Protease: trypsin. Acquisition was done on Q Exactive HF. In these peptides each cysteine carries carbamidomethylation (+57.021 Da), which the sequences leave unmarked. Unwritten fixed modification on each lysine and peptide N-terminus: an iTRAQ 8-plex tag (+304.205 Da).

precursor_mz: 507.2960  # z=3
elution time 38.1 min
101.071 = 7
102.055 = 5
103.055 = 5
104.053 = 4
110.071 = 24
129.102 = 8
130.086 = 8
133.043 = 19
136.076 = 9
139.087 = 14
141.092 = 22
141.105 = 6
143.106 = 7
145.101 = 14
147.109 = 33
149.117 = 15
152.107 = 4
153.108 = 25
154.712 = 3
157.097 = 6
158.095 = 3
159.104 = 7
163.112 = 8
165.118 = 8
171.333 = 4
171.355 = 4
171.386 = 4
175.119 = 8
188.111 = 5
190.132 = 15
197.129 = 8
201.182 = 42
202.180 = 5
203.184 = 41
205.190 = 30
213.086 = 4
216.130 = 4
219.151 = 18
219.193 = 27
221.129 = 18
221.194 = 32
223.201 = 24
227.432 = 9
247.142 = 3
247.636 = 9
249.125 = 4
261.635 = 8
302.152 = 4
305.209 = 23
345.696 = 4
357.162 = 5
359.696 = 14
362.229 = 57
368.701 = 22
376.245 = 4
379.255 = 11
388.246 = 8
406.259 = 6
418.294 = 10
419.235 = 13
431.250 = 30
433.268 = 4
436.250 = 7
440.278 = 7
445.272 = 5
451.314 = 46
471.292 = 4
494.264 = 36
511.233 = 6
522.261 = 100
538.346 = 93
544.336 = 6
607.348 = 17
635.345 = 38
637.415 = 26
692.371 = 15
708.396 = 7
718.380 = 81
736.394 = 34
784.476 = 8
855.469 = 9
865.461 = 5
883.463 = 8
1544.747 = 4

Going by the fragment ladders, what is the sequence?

Neutral precursor mass: 1518.866 Da, from m/z 507.2960 at charge 3+.

y ladder from the C-terminus, baseline water + proton = 19.018:
y1 451.314: +432.296 = K(+304.21)
y2 538.346: +87.032 = S
y3 637.415: +99.069 = V
y4 784.476: +147.061 = F
Difference between MH+ and the last y ion: 735.40 = an unresolved gap

The b series is read from the N-terminus and starts from a proton (1.007):
b1 362.229: +361.222 = G with the terminal +304.21
b2 522.261: +160.032 = C(+57.02)
b3 635.345: +113.084 = L/I
b4 736.394: +101.049 = T
b5 883.463: +147.069 = F
(MH+ - H2O) less the final b ion: 618.40 = an unresolved gap

The peptide GCLTFVSK is the match, with a theoretical mass of 1518.869 Da. The ladders do not distinguish L from I.

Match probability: 99%
Assigned peaks: 133.043 [imm. C(cam)], 247.142 [int(FV)], 305.209 [intact tag], 362.229 [b1], 451.314 [y1], 494.264 [a2], 522.261 [b2], 538.346 [y2], 607.348 [a3], 635.345 [b3], 637.415 [y3], 708.396 [a4], 718.380 [b4-H2O], 736.394 [b4], 784.476 [y4], 855.469 [a5], 865.461 [b5-H2O], 883.463 [b5]